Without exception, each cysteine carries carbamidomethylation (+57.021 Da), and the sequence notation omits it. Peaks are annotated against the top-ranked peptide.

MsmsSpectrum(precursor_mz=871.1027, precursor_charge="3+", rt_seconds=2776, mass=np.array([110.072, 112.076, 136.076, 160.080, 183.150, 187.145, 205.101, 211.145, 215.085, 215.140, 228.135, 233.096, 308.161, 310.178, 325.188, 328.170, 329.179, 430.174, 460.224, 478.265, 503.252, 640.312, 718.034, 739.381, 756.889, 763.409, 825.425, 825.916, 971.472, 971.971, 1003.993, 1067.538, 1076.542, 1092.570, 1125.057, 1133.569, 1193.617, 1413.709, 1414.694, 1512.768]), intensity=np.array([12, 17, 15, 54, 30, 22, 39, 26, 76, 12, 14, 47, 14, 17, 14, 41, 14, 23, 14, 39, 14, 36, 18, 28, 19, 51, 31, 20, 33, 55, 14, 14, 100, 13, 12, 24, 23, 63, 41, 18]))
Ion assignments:
ion	m/z
y2	310.178
y4	478.265
y6	763.409
y9	1092.570
y10	1193.617
y12	1413.709
y13	1512.768
y13²⁺	756.889
y14²⁺	825.425
y16²⁺	971.472
y18²⁺	1076.542
y19²⁺	1133.569
b2	233.096
b4	460.224
b18²⁺	1067.538
y19-NH3²⁺	1125.057
b2-H2O	215.085
b3-H2O	328.170
a2	205.101
int(PI-CO)	183.150
int(TI-CO)	187.145
int(PI)	211.145
int(TI)	215.140
int(IN)	228.135
int(INP)	325.188
int(YEH)	430.174
int(PIYE)	503.252
int(PIYEH)	640.312
int(PIYEHV)	739.381
immonium H	110.072
immonium Y	136.076
y16²⁺ 13C	971.971
Best match: MTINPIYEHVGYTTLN(+0.98)REPAYK (near certain, 99%)
PTMs: deamidation on N16
Calculated mass: 2610.2788 Da
Mass error: +2.8 ppm
From protein: N-chimaerin (CHN1, P15882)
Location: 137-158
Taxon: Homo sapiens
Residues whose order the peaks leave open: M1-T2, P5-I6, Y7-E8, G11-Y12, T14-N16, R17-E18, P19-A20, Y21-K22

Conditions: The specimen is from Homo sapiens. Peptides were generated by digestion with trypsin. Ions fragmented via HCD.